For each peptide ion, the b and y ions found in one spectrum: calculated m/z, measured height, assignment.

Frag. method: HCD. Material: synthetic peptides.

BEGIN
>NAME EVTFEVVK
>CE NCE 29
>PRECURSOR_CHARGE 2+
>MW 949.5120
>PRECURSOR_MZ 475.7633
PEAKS
147.113  100 = y1, 229.118  24 = b2, 246.181  62 = y2, 361.708  32 = y6 2+,
411.242  10 = y7 2+, 474.292  38 = y4, 477.234  17 = b4, 621.361  40 = y5,
722.408  65 = y6
END

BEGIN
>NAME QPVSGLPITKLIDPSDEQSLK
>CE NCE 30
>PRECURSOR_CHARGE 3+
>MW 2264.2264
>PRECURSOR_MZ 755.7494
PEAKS
147.113  6 = y1, 226.119  6 = b2, 260.197  3 = y2, 325.187  3 = b3,
347.229  6 = y3, 452.225  33 = y8 2+, 475.287  4 = y4, 509.738  3 = y9 2+,
582.325  2 = b6, 604.330  11 = y5, 622.822  3 = y11 2+, 686.870  6 = y12 2+,
719.357  4 = y6, 737.393  9 = y13 2+, 792.461  2 = b8, 806.389  8 = y7,
831.459  1 = b16 2+, 842.462  45 = y15 2+, 893.509  3 = b9, 899.004  2 = y16 2+,
903.442  100 = y8, 927.515  7 = y17 2+, 971.031  13 = y18 2+, 1018.469  47 = y9,
1131.553  28 = y10, 1244.637  14 = y11, 1372.732  2 = y12, 1473.780  2 = y13
END

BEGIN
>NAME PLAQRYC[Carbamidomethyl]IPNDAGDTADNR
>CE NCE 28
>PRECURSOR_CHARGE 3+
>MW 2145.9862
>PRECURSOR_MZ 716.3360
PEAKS
175.119  4 = y1, 211.144  29 = b2, 282.181  9 = b3, 283.674  2 = b5 2+,
288.640  1 = y5 2+, 289.162  50 = y2, 365.206  2 = b6 2+, 374.665  1 = y7 2+,
404.189  5 = y3, 410.183  1 = y8 2+, 410.240  2 = b4, 445.221  88 = b7 2+,
475.226  11 = y4, 501.763  43 = b8 2+, 550.289  8 = b9 2+, 566.341  5 = b5,
573.245  100 = y11 2+, 576.274  35 = y5, 607.311  7 = b10 2+, 629.787  4 = y12 2+,
664.824  26 = b11 2+, 691.301  14 = y6, 700.343  8 = b12 2+, 728.854  2 = b13 2+,
729.404  4 = b6, 748.322  61 = y7, 786.367  3 = b14 2+, 819.359  35 = y8,
836.891  1 = b15 2+, 869.384  4 = y15 2+, 872.410  1 = b16 2+, 889.435  23 = b7,
929.923  2 = b17 2+, 933.413  7 = y16 2+, 934.386  27 = y9, 968.932  47 = y17 2+,
1002.519  76 = b8, 1025.474  17 = y18 2+, 1048.429  18 = y10, 1145.482  62 = y11,
1213.615  2 = b10, 1258.566  2 = y12, 1328.642  2 = b11
END

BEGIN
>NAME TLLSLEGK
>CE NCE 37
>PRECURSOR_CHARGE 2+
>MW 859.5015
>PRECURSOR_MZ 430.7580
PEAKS
147.113  39 = y1, 204.134  100 = y2, 215.139  57 = b2, 333.177  53 = y3,
415.255  4 = b4, 446.261  28 = y4, 533.293  69 = y5, 646.377  72 = y6
END

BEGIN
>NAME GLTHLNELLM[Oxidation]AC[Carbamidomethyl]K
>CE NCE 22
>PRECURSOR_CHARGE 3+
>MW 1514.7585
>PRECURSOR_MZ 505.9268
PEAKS
147.113  5 = y1, 171.113  4 = b2, 263.112  4 = y4 2+, 307.143  6 = y2,
319.654  25 = y5 2+, 376.196  8 = y6 2+, 378.181  20 = y3, 383.198  17 = b7 2+,
409.219  1 = b4, 439.740  20 = b8 2+, 440.717  1 = y7 2+, 496.282  9 = b9 2+,
522.303  1 = b5, 525.216  80 = y4, 569.800  5 = b10 2+, 605.318  3 = b11 2+,
622.810  1 = y10 2+, 636.346  7 = b6, 638.300  100 = y5, 673.334  26 = y11 2+,
685.334  1 = b12 2+, 751.384  9 = y6, 765.389  65 = b7, 878.473  40 = b8,
991.557  5 = b9
END

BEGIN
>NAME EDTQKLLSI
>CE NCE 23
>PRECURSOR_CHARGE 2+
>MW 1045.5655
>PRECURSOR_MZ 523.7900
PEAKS
132.102  31 = y1, 219.134  100 = y2, 245.077  10 = b2, 332.218  8 = y3,
346.124  2 = b3, 351.231  1 = y6 2+, 401.755  9 = y7 2+, 414.727  2 = b7 2+,
445.302  2 = y4, 458.243  5 = b8 2+, 459.269  7 = y8 2+, 474.183  3 = b4,
573.397  17 = y5, 602.278  3 = b5, 701.456  8 = y6, 715.362  12 = b6,
802.503  15 = y7, 828.446  41 = b7, 915.478  18 = b8, 917.530  3 = y8
END

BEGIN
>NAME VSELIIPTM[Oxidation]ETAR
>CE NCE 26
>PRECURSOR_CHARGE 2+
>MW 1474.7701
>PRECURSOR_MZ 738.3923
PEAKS
175.119  1 = y1, 187.108  3 = b2, 246.156  1 = y2, 316.150  12 = b3,
347.204  1 = y3, 411.195  2 = y7 2+, 429.234  26 = b4, 467.737  4 = y8 2+,
476.246  1 = y4, 542.318  30 = b5, 580.821  1 = y10 2+, 623.282  1 = y5,
645.342  1 = y11 2+, 655.403  10 = b6, 688.858  1 = y12 2+, 724.329  1 = y6,
752.455  1 = b7, 821.382  100 = y7, 934.466  49 = y8, 1047.550  18 = y9,
1160.634  3 = y10, 1289.677  1 = y11
END

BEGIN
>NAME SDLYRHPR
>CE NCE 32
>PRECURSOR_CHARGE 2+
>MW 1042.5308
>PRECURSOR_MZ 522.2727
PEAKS
175.119  27 = y1, 203.066  5 = b2, 272.172  20 = y2, 316.150  5 = b3,
364.701  3 = y5 2+, 409.231  12 = y3, 421.243  100 = y6 2+, 565.332  2 = y4,
635.315  11 = b5, 772.374  15 = b6, 869.426  4 = b7
END

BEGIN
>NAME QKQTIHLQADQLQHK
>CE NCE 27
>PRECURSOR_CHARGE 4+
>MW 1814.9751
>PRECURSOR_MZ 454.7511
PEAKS
147.113  26 = y1, 206.619  2 = y3 2+, 263.161  19 = y4 2+, 284.172  43 = y2,
323.170  2 = y8 3+, 327.190  43 = y5 2+, 368.709  6 = b6 2+, 384.704  7 = y6 2+,
406.551  38 = y10 3+, 412.230  55 = y3, 420.222  9 = y7 2+, 425.251  11 = b7 2+,
444.246  13 = y11 3+, 477.928  29 = y12 3+, 484.251  14 = y8 2+, 489.280  10 = b8 2+,
520.615  17 = y13 3+, 524.799  16 = b9 2+, 525.314  71 = y4, 540.793  44 = y9 2+,
557.297  18 = b14 3+, 563.313  14 = y14 3+, 582.312  100 = b10 2+, 609.323  50 = y10 2+,
646.341  17 = b11 2+, 653.373  19 = y5, 665.865  3 = y11 2+, 702.883  3 = b12 2+,
716.389  3 = y12 2+, 768.400  10 = y6, 780.418  6 = y13 2+, 839.437  21 = y7,
967.496  4 = y8
END

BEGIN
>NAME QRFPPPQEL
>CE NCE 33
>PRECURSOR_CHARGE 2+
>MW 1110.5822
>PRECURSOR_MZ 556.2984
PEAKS
132.102  21 = y1, 261.145  5 = y2, 265.148  83 = b4 2+, 285.167  29 = b2,
313.674  62 = b5 2+, 362.200  49 = b6 2+, 426.230  21 = b7 2+, 432.235  100 = b3,
486.256  15 = y4, 490.751  9 = b8 2+, 529.288  32 = b4, 583.309  37 = y5,
626.341  22 = b5, 680.361  11 = y6, 723.394  5 = b6, 851.452  66 = b7,
980.495  13 = b8, 983.531  3 = y8
END